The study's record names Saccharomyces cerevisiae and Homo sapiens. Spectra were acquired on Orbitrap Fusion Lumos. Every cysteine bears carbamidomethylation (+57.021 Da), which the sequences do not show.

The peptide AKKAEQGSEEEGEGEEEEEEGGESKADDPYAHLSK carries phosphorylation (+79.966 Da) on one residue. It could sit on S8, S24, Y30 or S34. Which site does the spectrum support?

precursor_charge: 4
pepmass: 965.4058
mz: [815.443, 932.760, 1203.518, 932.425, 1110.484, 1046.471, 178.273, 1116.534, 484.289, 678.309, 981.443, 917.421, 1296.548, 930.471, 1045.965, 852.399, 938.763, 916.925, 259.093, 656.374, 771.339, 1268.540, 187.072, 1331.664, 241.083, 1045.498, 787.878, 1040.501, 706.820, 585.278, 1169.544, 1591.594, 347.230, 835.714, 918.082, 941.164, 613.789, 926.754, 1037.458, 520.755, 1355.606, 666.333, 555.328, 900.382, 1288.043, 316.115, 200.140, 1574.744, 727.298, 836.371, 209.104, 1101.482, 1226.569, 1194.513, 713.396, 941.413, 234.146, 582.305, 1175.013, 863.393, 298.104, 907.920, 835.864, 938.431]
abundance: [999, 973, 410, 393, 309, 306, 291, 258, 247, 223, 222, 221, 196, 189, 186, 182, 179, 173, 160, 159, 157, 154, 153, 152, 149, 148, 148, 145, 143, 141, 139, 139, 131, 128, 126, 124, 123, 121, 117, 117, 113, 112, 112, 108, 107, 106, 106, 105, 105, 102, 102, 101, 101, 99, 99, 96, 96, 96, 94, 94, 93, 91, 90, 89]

Take y18++ at 981.443, y20++ at 1110.484 and y22++ at 1203.518: this evidence fits S8 and not S24. ion(s): y7 at 815.443, y20++ at 1110.484 and y22++ at 1203.518 | fits: S8 | does not fit: Y30. What is seen for y7 at 815.443, y20++ at 1110.484 and y22++ at 1203.518 fits S8 and does not fit S34. Site = S8; peptide = AKKAEQGS[+79.9663]EEEGEGEEEEEEGGESKADDPYAHLSK.

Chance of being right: 0.99
Assignments: 187.07 is int. EG, 200.14 is b2, 209.10 is int. AH, 234.15 is y2, 241.08 is int. EE-H2O, 259.09 is int. EE, 298.10 is int. EEG-H2O, 316.12 is int. EEG, 347.23 is y3, 484.29 is y4, 520.76 is b10-H3PO4++, 555.33 is y5, 582.31 is int. PYAHL, 585.28 is b11-H3PO4++, 613.79 is b12-H3PO4++, 656.37 is b6, 666.33 is y12++, 678.31 is b13-H3PO4++, 706.82 is b14-H3PO4++, 713.40 is b7, 727.30 is b13++, 771.34 is b15-H3PO4++, 787.88 is y15++, 815.44 is y7, 835.86 is b16-H3PO4++, 836.37 is b16-H3PO4++ iso1, 852.40 is y16++, 900.38 is b17-H3PO4++, 907.92 is y17-H2O++, 916.93 is y17++, 917.42 is y17++ iso1, 930.47 is y8, 981.44 is y18++, 1037.46 is y19-NH3++, 1040.50 is b10-H3PO4, 1045.50 is y9, 1045.97 is y19++, 1046.47 is y19++ iso1, 1101.48 is y20-H2O++, 1110.48 is y20++, 1116.53 is y10, 1169.54 is b11-H3PO4, 1175.01 is y21++, 1194.51 is y22-H2O++, 1203.52 is y22++, 1226.57 is b12-H3PO4, 1288.04 is y24-NH3++, 1296.55 is y24++, 1331.66 is y12, 1355.61 is b13-H3PO4, 1574.74 is y15